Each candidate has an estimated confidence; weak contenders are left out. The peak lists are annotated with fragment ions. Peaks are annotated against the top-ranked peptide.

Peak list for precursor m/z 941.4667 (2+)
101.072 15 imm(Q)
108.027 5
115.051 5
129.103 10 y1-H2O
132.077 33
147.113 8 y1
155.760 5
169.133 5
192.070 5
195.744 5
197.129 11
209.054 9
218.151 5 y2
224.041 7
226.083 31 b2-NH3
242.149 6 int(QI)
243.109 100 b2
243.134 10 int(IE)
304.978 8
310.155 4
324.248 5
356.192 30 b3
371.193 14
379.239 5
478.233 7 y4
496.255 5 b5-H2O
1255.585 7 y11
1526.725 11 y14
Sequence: NQIGTLTETFDAIEMAK
Posterior probability: 90%
Next best: none close
Precursor mass error: -0.1 ppm
Intensity explained: 66%
Backbone bonds with an ion: 6 of 16
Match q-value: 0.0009
Protein: Enolase (eno, P37869)
Protein's organism: Bacillus subtilis
Residues whose order the peaks leave open: N1-Q2, G4-L6, T7-I13, E14-M15

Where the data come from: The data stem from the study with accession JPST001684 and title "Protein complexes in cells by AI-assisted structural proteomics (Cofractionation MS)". The material is from Bacillus subtilis subsp. subtilis str. 168. The sample: strain: 168. Protein digestion was performed with trypsin. Which instrument? Q Exactive.